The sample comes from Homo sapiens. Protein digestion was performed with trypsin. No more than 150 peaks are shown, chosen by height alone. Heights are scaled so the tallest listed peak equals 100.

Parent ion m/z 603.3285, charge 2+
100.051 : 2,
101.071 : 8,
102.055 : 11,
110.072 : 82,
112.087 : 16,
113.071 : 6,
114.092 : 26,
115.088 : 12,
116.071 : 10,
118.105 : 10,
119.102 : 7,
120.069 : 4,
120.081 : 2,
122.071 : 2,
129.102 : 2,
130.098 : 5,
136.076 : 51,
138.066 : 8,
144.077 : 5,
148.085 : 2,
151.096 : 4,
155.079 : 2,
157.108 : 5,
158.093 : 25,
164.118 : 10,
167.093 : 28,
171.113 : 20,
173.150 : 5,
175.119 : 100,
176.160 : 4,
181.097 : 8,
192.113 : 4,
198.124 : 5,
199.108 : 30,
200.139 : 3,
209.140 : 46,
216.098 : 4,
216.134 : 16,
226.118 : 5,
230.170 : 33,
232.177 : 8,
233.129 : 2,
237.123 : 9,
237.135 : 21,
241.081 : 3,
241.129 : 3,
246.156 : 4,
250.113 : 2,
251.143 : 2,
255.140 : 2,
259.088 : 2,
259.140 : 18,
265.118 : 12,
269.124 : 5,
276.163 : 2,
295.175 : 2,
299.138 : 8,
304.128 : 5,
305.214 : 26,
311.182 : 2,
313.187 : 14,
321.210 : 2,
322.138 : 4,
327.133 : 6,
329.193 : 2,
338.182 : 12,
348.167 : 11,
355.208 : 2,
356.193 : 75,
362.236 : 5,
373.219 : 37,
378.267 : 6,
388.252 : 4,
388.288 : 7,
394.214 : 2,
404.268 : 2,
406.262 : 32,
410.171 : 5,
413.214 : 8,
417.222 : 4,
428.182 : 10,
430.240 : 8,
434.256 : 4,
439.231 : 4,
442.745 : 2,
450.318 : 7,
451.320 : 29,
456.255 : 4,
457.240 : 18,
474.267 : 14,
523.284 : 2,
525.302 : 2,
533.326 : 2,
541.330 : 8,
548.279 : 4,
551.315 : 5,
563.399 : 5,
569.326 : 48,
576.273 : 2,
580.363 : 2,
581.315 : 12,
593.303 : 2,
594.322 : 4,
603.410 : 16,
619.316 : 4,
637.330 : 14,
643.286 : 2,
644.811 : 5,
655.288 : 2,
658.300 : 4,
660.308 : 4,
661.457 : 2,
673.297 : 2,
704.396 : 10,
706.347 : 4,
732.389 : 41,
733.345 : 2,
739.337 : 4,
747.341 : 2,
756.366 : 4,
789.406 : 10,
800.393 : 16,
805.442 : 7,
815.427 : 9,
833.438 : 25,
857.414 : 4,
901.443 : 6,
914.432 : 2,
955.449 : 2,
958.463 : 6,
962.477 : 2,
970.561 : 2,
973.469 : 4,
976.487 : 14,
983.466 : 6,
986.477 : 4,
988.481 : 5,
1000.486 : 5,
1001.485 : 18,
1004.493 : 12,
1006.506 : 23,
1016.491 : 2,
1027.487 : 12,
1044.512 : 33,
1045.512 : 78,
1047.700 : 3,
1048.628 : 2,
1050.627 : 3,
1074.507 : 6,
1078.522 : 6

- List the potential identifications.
  1) [TMTpro]-TYYTPTR: 0.99

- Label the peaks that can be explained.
  175.12 [y1], 373.22 [y3], 474.27 [y4], 637.33 [y5], 800.39 [y6], 406.26 [b1], 569.33 [b2], 732.39 [b3], 833.44 [b4], 157.11 [y1-H2O], 158.09 [y1-NH3], 259.14 [y2-NH3], 355.21 [y3-H2O], 356.19 [y3-NH3], 456.26 [y4-H2O], 457.24 [y4-NH3], 619.32 [y5-H2O], 551.32 [b2-H2O], 815.43 [b4-H2O], 378.27 [a1], 541.33 [a2], 704.40 [a3], 805.44 [a4], 594.32 [precursor-H2O++], 410.17 [YYT-H2O internal], 428.18 [YYT internal], 112.09 [immonium R-NH3], 136.08 [immonium Y], 305.21 [intact tag]